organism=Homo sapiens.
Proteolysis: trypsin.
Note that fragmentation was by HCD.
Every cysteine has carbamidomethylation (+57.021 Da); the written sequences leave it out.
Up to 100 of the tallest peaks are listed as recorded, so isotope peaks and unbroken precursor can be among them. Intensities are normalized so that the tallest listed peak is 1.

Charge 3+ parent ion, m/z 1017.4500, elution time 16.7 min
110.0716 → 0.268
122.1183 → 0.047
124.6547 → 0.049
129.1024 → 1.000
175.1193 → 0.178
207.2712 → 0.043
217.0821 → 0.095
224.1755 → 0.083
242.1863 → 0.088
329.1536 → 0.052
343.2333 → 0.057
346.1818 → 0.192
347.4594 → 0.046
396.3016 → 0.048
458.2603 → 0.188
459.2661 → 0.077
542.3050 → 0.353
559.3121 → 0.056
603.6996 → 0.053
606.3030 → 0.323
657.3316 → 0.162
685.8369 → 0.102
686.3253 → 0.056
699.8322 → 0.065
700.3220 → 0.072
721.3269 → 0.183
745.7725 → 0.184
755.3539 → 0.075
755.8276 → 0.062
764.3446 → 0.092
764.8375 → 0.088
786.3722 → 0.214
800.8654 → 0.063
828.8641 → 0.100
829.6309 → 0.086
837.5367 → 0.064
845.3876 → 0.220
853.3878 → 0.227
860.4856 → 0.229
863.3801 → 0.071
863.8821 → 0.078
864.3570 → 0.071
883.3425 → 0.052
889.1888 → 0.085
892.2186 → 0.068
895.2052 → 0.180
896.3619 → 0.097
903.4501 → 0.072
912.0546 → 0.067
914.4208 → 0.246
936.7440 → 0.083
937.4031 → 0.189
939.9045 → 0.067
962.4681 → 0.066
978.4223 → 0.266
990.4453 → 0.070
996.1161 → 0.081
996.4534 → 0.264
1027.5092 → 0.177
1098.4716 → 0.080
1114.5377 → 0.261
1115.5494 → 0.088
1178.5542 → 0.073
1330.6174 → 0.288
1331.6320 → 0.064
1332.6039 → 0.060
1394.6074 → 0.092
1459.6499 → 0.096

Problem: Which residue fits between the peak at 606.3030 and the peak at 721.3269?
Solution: The residue mass of aspartate (D) is 115.0269, which matches the gap of 115.0239.

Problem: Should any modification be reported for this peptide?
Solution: Yes. Mods: oxidation on M22.

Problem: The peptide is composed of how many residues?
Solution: 26 residues long.

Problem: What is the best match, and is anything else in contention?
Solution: KLTDTSKDEENHEESESLQEDM[+15.9949]LGNR
Probability correct: 0.90

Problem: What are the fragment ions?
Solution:
mz,ion
542.3050,y5-CH4SO
606.3030,y5
1330.6174,y12-CH4SO
110.0716,H immonium
978.4223,y8
996.4534,p-CH4SO^3 isotope
786.3722,y7-CH4SO
346.1818,y3
458.2603,b4
721.3269,y6
175.1193,y1
1027.5092,y9-CH4SO
657.3316,y6-CH4SO
828.8641,b14^2
764.3446,b13^2
1394.6074,y12
242.1863,b2
224.1755,b2-H2O
996.1161,p-CH4SO^3
863.8821,b15-H2O^2 isotope
459.2661,b4 isotope
755.3539,b13-H2O^2
1178.5542,y10
863.3801,b15-H2O^2
699.8322,b12^2
1331.6320,y12-CH4SO isotope
755.8276,b13-NH3^2
343.2333,b3
559.3121,b5
329.1536,y3-NH3

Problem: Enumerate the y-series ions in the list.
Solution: y1, y3, y5, y6, y8, y10 and y12.